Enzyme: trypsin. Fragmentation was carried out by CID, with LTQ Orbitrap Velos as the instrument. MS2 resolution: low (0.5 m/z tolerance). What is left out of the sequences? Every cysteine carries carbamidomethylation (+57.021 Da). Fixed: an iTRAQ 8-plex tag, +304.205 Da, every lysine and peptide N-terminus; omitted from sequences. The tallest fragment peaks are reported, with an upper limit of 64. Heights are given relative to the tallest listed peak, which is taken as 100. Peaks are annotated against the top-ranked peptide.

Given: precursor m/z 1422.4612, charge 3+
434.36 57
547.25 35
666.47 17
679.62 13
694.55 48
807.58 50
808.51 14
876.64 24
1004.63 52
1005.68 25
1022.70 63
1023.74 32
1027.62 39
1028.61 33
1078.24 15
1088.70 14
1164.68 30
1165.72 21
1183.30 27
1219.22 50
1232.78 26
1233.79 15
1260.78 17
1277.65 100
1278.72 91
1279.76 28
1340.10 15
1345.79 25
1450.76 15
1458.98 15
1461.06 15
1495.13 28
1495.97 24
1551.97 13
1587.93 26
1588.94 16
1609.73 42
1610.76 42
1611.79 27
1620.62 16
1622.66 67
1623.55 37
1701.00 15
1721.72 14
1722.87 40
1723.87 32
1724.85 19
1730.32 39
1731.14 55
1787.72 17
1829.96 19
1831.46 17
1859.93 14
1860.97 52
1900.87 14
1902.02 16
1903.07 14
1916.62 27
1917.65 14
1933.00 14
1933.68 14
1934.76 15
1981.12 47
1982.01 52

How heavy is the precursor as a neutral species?
With 1.00728 as the proton mass, (m/z − 1.00728) × 3 = 4264.362 Da.

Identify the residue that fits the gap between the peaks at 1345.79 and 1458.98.
For a gap of 113.19, the match is leucine or isoleucine (L/I), with residue mass 113.08.

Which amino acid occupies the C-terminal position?
Arginine, symbol R.

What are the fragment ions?
1277.65 is y_10, 1278.72 is y_10 isotope, 1622.66 is y_25++, 1022.70 is b_6, 434.36 is b_1, 1004.63 is b_6-H2O, 807.58 is b_4, 694.55 is b_3, 1609.73 is y_13, 1610.76 is y_13 isotope, 1722.87 is y_14, 1027.62 is y_8, 1730.32 is y_27++, 1023.74 is b_6 isotope, 1723.87 is y_14 isotope, 1164.68 is y_9, 1495.13 is b_21++, 1916.62 is y_30++, 1183.30 is y_17++, 1587.93 is b_11, 1232.78 is b_8, 1345.79 is b_9, 876.64 is b_5-H2O, 1165.72 is y_9 isotope, 666.47 is a_3, 1260.78 is y_10-NH3, 1588.94 is b_11 isotope, 1233.79 is b_8 isotope, 1461.06 is y_22++, 1340.10 is y_20++, 1701.00 is b_12, 1078.24 is y_15++, 1458.98 is b_10, 1933.00 is b_28++, 808.51 is b_4 isotope, 1859.93 is y_29++, 679.62 is y_5

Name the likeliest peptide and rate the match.
EIFLSQPILLELEAPLKICGDIHGQYYDLLR
Probability: 90%

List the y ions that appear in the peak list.
y5, y8, y9, y10, y13, y14, y15, y17, y20, y22, y25, y27, y29 and y30.